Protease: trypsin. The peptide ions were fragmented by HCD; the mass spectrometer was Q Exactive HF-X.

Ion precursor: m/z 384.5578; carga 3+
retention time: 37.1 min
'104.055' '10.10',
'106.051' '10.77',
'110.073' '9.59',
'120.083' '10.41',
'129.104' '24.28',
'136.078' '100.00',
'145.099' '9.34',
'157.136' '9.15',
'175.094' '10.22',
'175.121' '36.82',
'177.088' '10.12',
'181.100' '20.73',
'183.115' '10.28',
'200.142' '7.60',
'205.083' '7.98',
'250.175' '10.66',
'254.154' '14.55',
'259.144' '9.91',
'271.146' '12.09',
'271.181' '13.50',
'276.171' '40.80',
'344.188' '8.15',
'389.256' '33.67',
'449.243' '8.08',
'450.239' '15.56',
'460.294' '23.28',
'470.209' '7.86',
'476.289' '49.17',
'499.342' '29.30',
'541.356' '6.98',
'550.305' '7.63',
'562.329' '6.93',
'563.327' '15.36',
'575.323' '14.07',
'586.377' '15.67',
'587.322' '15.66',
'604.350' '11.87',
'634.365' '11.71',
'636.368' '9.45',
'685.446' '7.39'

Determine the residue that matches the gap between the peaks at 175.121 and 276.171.
The distance between the peaks is 101.050, which fits the residue mass of threonine (T), 101.048.

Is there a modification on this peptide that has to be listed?
Nope.

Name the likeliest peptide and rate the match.
AKLTYDALTR (high)

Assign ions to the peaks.
mz,ion
136.078,immonium Y
175.121,y1
183.115,b2-NH3
200.142,b2
259.144,y2-NH3
276.171,y2
389.256,y3
460.294,y4
575.323,y5

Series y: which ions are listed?
y1, y2, y3, y4 and y5.

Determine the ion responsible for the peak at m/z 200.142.
m/z 200.142 is identified as b2, representing the first 2 residues (AK), charge 1+.